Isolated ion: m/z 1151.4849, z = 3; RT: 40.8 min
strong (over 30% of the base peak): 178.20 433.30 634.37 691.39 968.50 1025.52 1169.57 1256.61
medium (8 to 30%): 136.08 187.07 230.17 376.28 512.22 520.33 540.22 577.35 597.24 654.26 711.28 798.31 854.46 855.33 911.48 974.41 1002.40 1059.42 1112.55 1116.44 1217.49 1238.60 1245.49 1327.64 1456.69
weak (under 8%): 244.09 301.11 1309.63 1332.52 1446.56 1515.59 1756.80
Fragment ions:
m/z 136.08: immonium Y
m/z 187.07: internal-GE
m/z 230.17: intact tag
m/z 244.09: internal-GGE
m/z 301.11: internal-GGGE
m/z 376.28: y1
m/z 433.30: y2
m/z 512.22: a7
m/z 520.33: y3
m/z 540.22: b7
m/z 577.35: y4
m/z 597.24: b8
m/z 634.37: y5
m/z 654.26: b9
m/z 691.39: y6
m/z 711.28: b10
m/z 798.31: b11
m/z 854.46: y7
m/z 855.33: b12
m/z 911.48: y8
m/z 968.50: y9
m/z 974.41: a13
m/z 1002.40: b13
m/z 1025.52: y10
m/z 1059.42: b14
m/z 1112.55: y11
m/z 1116.44: b15
m/z 1169.57: y12
m/z 1217.49: a16
m/z 1238.60: y13-H2O
m/z 1245.49: b16
m/z 1256.61: y13
m/z 1309.63: y14-H2O
m/z 1327.64: y14
m/z 1332.52: b17
m/z 1446.56: b19
m/z 1456.69: y15
m/z 1515.59: b20-H2O
m/z 1756.80: y19
Proposed sequence: GGSGGSHGGGSGFGGESGGSYGGGEEASGSGGGYGGGSGK[TMT6plex]
Chance of being right: 0.99
Backbone bonds with an ion: 28 of 39
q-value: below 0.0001
Protein's organism: Homo sapiens
Residues the ladder does not order: G1-H7, S20-Y21, G22-E25

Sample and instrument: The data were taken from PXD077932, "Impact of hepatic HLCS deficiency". This one is from Mus musculus. Conditions of this sample: run type: fraction series; material: liver; genotype: Hlcs floxed; time: 24 h fasted; tmt mix: eGFP-injected control and iCre-injected Hlcs liver knockout; fraction: 13. Peptides were produced with trypsin as the protease. Instrument and fragmentation method: Orbitrap Fusion Lumos, HCD.